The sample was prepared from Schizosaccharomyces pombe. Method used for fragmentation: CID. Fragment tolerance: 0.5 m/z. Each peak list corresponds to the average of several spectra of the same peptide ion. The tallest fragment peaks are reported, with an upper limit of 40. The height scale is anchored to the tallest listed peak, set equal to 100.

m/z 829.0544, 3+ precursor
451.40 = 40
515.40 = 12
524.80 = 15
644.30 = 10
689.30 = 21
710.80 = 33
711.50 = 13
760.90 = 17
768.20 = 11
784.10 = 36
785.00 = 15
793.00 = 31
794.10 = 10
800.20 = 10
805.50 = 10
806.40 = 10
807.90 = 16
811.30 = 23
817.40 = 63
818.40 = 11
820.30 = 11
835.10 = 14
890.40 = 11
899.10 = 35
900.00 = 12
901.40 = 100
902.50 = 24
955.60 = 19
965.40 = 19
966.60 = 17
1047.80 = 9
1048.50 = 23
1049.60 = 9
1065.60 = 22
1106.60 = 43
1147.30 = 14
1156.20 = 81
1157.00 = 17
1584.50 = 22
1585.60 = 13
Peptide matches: {"VGQQYLQTFNEEM[+15.9949]PC[+57.0215]EQLVR": "high"}
Molecular formula: C106H165N29O36S2
Calculated mass: 2484.1413 Da
Bonds covered: 10 of 19
Source protein: Probable proteasome subunit alpha type-3 (SPAC13C5.01c, Q09682)
Fragment annotation: {"y7++": 451.40, "y4": 515.40, "y8++": 524.80, "y5": 644.30, "b6": 689.30, "y11++": 710.80, "y12++ or b13-H2O++": 784.10, "b13++": 793.00, "b7": 817.40, "b7 M+1": 818.40, "y13++": 835.10, "y14++": 899.10, "y7": 901.40, "y7 M+1": 902.50, "y15++": 955.60, "y8": 1048.50, "y8 M+1": 1049.60, "b9": 1065.60, "b18++": 1106.60, "b19++": 1156.20}